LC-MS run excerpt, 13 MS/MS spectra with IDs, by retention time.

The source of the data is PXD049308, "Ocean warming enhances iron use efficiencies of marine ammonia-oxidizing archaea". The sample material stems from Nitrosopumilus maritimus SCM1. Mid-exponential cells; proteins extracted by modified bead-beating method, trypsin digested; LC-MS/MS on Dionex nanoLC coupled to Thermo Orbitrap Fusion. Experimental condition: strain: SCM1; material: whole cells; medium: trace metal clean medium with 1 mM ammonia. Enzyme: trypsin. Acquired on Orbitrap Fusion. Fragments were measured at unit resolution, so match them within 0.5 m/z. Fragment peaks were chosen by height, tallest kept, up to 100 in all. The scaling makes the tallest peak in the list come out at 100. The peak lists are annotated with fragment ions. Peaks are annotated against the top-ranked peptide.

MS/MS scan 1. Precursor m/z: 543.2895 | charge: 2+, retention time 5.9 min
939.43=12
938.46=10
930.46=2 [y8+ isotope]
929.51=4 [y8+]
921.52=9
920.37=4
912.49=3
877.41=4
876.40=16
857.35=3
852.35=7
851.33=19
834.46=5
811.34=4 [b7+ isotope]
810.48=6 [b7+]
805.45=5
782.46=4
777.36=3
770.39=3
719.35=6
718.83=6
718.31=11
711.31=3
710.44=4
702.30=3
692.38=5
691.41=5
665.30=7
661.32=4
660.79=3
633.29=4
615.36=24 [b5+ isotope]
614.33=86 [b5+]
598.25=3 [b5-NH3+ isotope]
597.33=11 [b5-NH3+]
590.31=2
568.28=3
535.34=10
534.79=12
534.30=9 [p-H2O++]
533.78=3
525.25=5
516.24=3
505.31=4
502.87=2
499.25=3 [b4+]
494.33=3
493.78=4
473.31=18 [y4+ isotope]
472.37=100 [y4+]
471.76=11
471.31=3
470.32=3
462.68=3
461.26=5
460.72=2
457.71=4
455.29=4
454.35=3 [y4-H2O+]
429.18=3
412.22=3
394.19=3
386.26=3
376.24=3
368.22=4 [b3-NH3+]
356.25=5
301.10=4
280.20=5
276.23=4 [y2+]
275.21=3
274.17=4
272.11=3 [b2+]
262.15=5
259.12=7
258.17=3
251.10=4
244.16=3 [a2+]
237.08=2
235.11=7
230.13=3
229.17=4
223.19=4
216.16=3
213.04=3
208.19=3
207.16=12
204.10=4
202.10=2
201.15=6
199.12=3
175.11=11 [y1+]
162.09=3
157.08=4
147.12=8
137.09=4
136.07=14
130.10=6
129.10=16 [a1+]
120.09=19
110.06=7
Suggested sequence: RDINDPVTR
Conf.: 99%
Close rivals: none
Chemical formula: C44H76N16O16
Protein match: Sulfurtransferase (Nmar_0441, A9A5D8)
Order not fixed by the main ion series: I3-N4, P6-V7

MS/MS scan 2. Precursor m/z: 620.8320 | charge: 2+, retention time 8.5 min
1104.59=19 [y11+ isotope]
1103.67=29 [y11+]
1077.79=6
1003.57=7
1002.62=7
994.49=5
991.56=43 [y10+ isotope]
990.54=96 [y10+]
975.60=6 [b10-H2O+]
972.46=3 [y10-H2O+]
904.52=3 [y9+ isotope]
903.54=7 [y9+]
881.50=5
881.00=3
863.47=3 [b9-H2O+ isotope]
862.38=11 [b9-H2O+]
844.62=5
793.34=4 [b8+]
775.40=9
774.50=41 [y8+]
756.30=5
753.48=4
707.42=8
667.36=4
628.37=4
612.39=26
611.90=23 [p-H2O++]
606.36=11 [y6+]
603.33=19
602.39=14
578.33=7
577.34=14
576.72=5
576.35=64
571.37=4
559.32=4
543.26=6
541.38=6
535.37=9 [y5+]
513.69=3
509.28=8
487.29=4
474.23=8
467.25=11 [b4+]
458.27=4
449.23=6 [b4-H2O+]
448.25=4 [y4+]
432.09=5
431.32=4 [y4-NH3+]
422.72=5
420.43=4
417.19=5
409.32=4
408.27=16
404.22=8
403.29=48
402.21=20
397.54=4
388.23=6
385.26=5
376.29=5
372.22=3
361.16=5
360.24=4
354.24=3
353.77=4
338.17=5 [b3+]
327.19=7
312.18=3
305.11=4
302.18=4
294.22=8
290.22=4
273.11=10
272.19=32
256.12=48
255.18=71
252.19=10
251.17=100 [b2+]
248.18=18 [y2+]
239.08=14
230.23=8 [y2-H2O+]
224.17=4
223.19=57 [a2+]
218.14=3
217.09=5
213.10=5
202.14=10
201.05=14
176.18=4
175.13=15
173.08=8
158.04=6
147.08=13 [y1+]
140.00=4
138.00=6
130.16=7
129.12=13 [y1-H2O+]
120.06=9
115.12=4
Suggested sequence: HLSEPAASSLTK
Conf.: 99%
Close rivals: none
Chemical formula: C53H89N15O19
Protein match: Secreted periplasmic Zn-dependent protease (Nmar_1638, A9A1L9)
Order not fixed by the main ion series: P5-A6, S9-L10

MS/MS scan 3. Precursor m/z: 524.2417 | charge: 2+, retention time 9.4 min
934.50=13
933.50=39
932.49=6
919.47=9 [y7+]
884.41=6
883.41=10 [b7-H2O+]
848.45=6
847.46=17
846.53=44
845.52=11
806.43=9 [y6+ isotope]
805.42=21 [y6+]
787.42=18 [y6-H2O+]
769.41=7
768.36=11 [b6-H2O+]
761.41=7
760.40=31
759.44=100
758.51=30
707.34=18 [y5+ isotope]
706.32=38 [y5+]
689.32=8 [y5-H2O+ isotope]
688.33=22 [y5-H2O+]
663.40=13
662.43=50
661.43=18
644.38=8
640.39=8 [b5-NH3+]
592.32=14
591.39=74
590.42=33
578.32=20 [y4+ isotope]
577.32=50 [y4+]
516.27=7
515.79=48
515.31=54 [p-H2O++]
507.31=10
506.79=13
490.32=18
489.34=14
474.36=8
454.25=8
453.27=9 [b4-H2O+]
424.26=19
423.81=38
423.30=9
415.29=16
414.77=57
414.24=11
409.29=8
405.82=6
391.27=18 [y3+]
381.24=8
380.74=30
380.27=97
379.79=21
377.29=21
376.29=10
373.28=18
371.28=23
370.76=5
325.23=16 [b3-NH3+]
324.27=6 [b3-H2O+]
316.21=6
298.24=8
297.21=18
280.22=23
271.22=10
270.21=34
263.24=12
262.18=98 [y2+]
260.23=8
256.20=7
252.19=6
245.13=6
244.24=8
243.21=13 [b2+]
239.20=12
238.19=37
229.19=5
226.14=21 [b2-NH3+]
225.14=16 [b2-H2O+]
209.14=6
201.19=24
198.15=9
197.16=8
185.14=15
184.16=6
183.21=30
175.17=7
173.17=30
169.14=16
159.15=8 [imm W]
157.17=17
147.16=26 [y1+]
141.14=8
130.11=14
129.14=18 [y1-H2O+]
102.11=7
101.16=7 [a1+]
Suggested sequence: QNVEWEDK
Conf.: 99%
Close rivals: none
Chemical formula: C45H66N12O17
Protein match: Uncharacterized protein (Nmar_1741, A9A2W0)
Order not fixed by the main ion series: none

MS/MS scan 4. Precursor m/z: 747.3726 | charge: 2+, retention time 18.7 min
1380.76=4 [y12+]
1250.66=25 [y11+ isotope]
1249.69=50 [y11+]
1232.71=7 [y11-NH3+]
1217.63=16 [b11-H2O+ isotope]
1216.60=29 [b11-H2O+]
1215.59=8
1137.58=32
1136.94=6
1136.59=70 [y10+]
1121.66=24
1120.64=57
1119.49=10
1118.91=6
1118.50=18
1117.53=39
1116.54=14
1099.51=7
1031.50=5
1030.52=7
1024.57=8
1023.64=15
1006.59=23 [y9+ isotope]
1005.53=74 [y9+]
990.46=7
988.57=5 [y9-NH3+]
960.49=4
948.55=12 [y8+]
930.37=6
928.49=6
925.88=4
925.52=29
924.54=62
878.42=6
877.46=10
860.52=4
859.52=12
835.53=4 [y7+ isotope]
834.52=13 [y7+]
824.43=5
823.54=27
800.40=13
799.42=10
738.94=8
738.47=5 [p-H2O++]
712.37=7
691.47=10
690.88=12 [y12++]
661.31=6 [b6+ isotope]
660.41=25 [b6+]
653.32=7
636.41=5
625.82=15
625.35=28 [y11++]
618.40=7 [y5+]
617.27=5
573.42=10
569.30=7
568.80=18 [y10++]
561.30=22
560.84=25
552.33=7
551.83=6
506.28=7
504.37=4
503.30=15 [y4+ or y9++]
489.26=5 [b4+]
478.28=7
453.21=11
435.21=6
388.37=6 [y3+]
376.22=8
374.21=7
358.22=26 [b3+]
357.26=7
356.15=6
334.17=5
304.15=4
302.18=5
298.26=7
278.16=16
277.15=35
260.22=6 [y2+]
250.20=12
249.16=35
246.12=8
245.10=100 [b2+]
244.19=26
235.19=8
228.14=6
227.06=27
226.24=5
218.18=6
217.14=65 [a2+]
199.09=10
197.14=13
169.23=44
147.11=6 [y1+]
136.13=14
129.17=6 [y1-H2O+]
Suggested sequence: IMIMGNTDDDKLK
Conf.: 99%
Close rivals: none
Chemical formula: C62H108N16O22S2
Protein match: Large ribosomal subunit protein uL3 (rpl3, A9A5J4)
Order not fixed by the main ion series: T7-D8

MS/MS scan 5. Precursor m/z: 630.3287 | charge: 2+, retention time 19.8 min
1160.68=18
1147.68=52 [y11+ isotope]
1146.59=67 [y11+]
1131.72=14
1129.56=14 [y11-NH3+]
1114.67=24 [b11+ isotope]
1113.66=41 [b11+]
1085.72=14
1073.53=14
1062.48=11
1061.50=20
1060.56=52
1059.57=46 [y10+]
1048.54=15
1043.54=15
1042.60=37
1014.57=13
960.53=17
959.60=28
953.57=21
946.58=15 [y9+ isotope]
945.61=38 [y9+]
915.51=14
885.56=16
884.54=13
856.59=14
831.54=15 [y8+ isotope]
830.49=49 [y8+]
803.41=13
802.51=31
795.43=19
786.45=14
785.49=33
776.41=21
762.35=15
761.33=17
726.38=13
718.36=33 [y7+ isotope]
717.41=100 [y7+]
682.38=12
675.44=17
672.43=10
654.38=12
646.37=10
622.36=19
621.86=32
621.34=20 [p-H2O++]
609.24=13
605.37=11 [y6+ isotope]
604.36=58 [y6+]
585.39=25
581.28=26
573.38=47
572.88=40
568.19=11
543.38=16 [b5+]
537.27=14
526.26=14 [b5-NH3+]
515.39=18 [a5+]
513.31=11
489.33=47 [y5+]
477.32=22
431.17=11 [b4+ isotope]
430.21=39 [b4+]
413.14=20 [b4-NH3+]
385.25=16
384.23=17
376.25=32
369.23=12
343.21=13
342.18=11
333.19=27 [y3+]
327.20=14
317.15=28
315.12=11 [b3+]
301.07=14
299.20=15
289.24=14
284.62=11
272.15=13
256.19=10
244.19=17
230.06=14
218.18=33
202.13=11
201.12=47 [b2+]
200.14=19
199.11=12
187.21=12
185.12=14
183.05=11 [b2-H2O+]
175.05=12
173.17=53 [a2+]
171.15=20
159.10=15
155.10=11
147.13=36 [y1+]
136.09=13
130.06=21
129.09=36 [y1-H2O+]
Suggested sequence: ISNDIIDGVGEK
Conf.: 99%
Close rivals: none
Chemical formula: C53H90N14O21
Protein match: Blue (Type 1) copper domain protein (Nmar_0815, A9A5K0)
Order not fixed by the main ion series: G8-V9, G10-E11

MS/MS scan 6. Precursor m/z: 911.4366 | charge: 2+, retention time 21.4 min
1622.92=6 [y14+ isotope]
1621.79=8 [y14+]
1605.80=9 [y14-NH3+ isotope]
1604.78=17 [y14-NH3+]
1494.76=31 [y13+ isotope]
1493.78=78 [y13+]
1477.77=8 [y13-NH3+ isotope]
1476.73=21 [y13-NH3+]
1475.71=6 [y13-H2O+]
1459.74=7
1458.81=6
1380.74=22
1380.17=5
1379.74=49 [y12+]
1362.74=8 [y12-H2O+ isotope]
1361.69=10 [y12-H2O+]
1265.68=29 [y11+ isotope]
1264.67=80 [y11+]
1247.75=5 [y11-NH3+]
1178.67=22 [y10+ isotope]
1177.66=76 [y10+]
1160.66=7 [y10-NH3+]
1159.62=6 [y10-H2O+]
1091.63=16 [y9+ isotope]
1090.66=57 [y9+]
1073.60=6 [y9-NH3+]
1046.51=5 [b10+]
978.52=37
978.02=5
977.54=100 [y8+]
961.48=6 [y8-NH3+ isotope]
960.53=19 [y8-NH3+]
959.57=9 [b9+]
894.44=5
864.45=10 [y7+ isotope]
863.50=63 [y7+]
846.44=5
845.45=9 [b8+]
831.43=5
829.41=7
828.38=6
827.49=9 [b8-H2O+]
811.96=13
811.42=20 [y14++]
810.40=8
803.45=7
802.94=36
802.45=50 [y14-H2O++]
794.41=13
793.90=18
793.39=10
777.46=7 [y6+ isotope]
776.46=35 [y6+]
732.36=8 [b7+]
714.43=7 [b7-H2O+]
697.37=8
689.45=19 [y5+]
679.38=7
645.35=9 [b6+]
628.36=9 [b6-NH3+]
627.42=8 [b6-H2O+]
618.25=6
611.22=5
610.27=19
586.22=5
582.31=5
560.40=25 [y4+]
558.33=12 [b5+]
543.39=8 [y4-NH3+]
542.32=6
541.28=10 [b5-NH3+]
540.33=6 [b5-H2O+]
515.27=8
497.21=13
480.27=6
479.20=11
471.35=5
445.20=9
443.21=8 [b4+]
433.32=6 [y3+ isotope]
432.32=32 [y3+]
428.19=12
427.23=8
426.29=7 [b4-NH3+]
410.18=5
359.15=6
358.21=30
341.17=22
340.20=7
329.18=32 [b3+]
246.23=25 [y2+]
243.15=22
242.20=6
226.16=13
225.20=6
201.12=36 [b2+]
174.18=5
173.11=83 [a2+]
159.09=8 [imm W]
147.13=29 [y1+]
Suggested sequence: SIQNDSSLNSSEQWVK
Conf.: 99%
Close rivals: none
Chemical formula: C76H120N22O30
Protein match: Copper amine oxidase-like protein (Nmar_0471, A9A181)
Order not fixed by the main ion series: S1-I2

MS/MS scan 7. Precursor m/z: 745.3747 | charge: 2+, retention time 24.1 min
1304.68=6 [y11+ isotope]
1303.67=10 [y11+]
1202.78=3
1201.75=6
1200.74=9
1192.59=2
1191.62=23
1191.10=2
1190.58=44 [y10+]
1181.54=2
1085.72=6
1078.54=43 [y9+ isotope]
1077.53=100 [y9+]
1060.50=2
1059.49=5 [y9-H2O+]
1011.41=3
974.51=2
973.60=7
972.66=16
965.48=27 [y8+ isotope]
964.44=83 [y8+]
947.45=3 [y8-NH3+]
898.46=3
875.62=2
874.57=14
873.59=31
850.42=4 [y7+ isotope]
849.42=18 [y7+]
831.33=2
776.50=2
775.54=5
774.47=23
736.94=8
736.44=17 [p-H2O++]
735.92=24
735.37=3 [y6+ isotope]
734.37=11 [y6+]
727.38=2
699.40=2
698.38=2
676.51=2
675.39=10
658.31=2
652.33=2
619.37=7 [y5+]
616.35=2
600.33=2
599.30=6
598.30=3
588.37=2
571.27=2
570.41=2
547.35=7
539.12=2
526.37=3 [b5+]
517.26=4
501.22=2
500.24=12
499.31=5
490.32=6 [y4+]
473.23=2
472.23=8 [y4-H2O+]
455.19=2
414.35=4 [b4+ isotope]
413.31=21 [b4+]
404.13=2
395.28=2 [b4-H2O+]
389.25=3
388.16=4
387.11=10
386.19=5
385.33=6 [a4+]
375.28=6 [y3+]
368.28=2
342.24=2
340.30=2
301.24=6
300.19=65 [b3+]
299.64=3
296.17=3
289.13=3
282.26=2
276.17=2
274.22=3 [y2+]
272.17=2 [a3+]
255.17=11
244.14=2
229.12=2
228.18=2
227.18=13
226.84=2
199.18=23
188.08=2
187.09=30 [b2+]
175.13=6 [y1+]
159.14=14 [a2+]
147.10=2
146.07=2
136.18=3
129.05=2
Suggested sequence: SVIIIDDDEDTVR
Conf.: 99%
Close rivals: none
Chemical formula: C62H104N16O26
Protein match: Response regulator receiver protein (Nmar_1619, A9A637)
Order not fixed by the main ion series: S1-V2

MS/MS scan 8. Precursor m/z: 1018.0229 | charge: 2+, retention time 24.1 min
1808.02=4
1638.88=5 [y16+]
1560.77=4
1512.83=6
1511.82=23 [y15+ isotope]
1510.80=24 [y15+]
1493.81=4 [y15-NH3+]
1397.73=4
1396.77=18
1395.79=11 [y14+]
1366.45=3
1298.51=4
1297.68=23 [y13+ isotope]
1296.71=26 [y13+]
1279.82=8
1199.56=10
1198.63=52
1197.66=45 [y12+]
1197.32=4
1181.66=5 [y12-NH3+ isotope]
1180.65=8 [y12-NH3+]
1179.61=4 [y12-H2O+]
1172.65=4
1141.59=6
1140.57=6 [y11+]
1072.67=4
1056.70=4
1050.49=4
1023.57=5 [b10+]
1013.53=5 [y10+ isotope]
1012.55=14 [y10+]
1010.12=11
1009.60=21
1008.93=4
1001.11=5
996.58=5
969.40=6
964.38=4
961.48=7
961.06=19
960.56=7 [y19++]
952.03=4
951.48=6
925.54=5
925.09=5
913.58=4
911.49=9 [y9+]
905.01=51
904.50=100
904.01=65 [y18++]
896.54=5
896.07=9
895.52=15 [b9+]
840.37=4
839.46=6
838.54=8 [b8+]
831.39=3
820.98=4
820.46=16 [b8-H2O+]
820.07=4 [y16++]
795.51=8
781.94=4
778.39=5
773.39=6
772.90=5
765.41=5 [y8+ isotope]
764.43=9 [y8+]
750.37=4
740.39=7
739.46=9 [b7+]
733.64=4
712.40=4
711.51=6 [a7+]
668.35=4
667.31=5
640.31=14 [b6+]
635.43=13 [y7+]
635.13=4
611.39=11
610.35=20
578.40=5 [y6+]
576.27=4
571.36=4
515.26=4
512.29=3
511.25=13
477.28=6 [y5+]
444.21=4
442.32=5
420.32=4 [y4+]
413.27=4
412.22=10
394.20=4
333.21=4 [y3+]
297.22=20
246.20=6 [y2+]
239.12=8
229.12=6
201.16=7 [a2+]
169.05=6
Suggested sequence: DIPAKDVVGQTFEGTGSSVK
Conf.: 99%
Close rivals: none
Chemical formula: C88H143N23O32
Protein match: 4Fe-4S ferredoxin iron-sulfur binding domain protein (Nmar_0238, A9A306)
Order not fixed by the main ion series: P3-A4, V19-K20

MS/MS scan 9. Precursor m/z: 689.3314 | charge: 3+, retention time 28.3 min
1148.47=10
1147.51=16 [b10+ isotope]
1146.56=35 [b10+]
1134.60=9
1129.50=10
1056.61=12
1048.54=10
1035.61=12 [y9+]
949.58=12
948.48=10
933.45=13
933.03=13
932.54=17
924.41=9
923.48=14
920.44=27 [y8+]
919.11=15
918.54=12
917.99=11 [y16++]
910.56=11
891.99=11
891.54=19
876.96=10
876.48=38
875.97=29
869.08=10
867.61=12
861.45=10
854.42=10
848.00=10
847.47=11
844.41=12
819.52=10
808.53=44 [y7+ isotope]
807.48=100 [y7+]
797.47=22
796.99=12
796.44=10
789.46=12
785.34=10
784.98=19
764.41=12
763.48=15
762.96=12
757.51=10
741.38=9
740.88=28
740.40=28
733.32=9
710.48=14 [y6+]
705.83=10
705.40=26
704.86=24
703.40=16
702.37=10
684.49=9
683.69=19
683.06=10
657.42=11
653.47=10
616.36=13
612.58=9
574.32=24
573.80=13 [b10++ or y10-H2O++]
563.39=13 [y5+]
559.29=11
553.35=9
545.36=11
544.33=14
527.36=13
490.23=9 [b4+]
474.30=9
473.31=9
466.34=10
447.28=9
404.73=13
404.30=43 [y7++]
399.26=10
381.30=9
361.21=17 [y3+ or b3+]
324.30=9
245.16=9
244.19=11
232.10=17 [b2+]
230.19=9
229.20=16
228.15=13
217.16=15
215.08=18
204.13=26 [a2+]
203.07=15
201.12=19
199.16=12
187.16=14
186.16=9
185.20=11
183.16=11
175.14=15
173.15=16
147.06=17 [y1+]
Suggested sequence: C[Carbamidomethyl]AEELKNGEDIPFSDLTK
Conf.: 99%
Close rivals: none
Chemical formula: C88H140N22O33S
Protein match: Hemerythrin-like domain-containing protein (Nmar_1353, A9A2L0)
Order not fixed by the main ion series: C1-A2, L5-E9, S14-T17

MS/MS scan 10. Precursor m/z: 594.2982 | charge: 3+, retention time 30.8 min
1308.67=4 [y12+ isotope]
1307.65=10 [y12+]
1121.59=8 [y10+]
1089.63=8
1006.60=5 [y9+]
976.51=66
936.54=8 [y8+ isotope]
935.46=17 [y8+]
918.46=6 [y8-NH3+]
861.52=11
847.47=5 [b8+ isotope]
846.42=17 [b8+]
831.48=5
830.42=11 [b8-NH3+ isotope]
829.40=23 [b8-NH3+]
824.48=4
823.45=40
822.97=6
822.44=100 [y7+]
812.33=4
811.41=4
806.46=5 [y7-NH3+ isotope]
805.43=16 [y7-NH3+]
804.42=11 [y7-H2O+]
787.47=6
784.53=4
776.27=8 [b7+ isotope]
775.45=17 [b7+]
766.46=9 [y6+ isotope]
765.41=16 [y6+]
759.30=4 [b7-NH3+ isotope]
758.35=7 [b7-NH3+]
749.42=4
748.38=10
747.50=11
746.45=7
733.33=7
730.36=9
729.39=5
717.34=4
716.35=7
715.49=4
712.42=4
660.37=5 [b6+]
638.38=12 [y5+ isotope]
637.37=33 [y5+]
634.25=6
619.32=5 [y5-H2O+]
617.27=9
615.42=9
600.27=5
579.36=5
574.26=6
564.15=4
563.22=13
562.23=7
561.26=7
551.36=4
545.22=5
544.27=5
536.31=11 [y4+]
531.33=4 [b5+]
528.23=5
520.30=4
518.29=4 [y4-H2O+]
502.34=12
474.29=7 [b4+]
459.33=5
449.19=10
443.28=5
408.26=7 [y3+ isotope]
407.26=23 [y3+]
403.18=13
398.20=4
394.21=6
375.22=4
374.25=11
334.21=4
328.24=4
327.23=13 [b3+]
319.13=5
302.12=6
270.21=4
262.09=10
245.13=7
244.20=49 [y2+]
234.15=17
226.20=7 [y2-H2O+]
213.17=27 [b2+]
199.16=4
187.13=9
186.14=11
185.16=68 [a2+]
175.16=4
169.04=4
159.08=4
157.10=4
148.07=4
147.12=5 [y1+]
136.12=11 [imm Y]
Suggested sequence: VINFGEDALGQTEYPK
Conf.: 99%
Close rivals: none
Chemical formula: C80H121N19O27
Protein match: Iron-containing alcohol dehydrogenase (Nmar_1110, A9A4M8)
Order not fixed by the main ion series: V1-I2

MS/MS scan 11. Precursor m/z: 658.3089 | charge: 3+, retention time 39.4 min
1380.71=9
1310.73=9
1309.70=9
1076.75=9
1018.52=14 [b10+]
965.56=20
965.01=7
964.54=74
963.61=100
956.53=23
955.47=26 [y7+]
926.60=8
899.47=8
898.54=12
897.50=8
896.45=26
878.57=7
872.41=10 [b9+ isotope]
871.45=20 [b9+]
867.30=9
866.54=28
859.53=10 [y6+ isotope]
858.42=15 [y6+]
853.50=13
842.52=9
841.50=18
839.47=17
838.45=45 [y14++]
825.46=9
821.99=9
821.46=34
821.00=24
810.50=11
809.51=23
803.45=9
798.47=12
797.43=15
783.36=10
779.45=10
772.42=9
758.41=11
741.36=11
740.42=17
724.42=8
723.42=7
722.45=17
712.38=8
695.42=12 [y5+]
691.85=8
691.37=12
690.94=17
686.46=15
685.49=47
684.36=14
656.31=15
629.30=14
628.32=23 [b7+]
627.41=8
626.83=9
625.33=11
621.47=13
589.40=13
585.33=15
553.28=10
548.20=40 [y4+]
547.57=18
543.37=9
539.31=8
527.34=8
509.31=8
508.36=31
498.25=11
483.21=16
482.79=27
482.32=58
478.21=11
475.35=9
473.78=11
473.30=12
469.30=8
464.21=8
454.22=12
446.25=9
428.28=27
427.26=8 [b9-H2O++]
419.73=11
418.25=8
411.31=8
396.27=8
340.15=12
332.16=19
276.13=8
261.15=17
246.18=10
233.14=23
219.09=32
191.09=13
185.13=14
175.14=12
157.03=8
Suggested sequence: IPSGASDENFPYFWSQK
Conf.: 90%
Close rivals: none
Chemical formula: C92H125N21O28
Protein match: Blue (type 1) copper domain-containing protein (Nmar_0918, A9A2A3)
Order not fixed by the main ion series: I1-S3, G4-D7, E8-N9, W14-K17

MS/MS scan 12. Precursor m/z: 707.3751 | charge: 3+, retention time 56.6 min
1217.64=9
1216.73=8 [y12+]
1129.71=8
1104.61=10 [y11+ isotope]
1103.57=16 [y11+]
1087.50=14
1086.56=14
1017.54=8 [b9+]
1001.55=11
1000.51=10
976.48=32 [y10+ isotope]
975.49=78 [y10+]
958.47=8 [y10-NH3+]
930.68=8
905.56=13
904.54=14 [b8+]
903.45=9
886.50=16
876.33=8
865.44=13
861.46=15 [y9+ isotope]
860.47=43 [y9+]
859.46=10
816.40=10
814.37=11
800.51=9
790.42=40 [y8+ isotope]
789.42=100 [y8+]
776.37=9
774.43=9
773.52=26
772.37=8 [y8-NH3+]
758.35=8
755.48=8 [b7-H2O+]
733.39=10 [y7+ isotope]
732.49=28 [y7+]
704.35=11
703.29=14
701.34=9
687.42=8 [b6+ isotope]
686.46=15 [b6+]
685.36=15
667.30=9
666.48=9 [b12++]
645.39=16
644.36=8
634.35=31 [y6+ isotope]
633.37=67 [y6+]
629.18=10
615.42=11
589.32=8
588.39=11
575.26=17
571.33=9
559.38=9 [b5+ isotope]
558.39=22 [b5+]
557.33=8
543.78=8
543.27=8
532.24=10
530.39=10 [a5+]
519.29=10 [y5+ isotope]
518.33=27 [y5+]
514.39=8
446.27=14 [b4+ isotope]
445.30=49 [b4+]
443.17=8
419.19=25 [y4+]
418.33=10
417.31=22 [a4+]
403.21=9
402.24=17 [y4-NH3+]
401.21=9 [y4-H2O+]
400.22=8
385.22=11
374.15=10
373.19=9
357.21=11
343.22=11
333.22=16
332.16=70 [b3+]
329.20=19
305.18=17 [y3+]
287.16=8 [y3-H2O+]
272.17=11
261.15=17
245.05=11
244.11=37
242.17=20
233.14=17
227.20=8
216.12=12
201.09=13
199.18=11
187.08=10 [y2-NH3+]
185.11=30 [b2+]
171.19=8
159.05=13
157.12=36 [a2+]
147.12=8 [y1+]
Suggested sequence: AIFLIQSMLQDAGVDVNTGK
Conf.: 99%
Close rivals: none
Chemical formula: C93H154N24O30S
Protein match: DNA helicase (Nmar_0242, A9A310)
Order not fixed by the main ion series: A1-I2, S7-M8, T18-G19

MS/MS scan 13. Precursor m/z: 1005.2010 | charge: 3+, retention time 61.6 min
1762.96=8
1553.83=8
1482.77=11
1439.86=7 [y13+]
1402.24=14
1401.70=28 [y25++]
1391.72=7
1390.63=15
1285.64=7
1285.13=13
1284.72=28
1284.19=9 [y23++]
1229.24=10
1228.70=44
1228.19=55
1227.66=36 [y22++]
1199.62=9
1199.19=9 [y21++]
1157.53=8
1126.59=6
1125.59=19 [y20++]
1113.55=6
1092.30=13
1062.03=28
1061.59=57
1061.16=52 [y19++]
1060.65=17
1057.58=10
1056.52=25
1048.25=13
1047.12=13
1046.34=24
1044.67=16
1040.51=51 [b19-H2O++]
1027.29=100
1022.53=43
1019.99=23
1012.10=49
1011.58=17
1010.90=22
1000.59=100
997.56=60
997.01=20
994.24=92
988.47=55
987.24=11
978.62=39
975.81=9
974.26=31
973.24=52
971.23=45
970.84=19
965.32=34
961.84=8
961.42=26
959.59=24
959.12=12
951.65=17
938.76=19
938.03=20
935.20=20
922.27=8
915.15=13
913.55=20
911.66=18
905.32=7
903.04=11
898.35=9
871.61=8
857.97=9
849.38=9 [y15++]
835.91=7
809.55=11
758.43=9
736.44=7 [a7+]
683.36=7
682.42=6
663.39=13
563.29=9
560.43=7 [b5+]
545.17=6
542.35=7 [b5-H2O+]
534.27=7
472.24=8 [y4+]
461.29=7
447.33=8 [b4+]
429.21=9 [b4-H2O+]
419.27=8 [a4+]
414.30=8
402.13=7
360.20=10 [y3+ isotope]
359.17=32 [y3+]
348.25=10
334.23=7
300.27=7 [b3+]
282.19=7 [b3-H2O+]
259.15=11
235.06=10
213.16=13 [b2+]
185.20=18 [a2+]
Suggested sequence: LVSFLGFEPITLEQSLDHATETILPDK
Conf.: 99%
Close rivals: none
Chemical formula: C138H217N31O44
Protein match: Iron-containing alcohol dehydrogenase (Nmar_0161, A9A1T6)
Order not fixed by the main ion series: L1-V2, P9-L12, E13-Q14, S15-I23, P25-K27